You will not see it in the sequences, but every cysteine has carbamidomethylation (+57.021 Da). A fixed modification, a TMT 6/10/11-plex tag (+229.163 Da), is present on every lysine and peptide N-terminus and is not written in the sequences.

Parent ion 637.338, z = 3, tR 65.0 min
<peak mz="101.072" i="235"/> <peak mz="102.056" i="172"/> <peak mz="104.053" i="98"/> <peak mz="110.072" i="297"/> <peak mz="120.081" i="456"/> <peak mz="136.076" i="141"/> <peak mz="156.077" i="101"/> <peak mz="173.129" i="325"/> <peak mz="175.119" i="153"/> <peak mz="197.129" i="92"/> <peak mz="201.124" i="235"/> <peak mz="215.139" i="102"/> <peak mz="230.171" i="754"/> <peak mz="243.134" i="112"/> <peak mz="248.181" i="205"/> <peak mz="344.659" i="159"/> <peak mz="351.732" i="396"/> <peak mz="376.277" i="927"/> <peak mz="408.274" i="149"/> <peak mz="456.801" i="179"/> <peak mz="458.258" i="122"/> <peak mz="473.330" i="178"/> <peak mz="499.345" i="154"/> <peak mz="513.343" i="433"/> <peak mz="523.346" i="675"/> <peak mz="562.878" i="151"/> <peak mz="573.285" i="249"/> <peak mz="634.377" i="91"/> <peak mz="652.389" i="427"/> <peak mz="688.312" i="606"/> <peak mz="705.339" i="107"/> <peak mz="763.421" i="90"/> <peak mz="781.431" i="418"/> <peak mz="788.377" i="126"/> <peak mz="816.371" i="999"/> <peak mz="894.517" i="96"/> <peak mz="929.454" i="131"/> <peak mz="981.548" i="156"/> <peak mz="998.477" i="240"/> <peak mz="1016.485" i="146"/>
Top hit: NNDDQISLEEFK
Probability: 0.99
Mods: only the fixed ones
Formula: C77[13C]8H134N18[15N]2O29
Calculated monoisotopic mass: 1908.9835 Da
Intensity explained: 73%
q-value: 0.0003
Source protein: Visinin-like protein 1 (vsnl1b, I3IW14)
Protein positions: 161-172
Taxon: Oreochromis niloticus
Observed mass: 1908.992 Da
Peaks accounted for:
- 376.277: y1
- 523.346: y2
- 652.389: y3
- 781.431: y4
- 894.517: y5
- 981.548: y6
- 458.258: b2
- 573.285: b3
- 688.312: b4
- 816.371: b5
- 929.454: b6
- 1016.485: b7
- 634.377: y3-H2O
- 763.421: y4-H2O
- 998.477: b7-H2O
- 788.377: a5
- 173.129: internal IS-CO
- 201.124: internal IS
- 215.139: internal LE-CO
- 243.134: internal LE
- 101.072: Imm-Q
- 102.056: Imm-E
- 120.081: Imm-F
- 230.171: cleaved tag

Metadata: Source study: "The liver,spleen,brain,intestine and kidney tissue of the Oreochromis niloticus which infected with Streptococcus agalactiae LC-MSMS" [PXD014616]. Material from Oreochromis niloticus niloticus was analysed. Sample details: fraction: 5. The sample was digested using trypsin. Mass spectrometer: Q Exactive. Fragmentation method: HCD.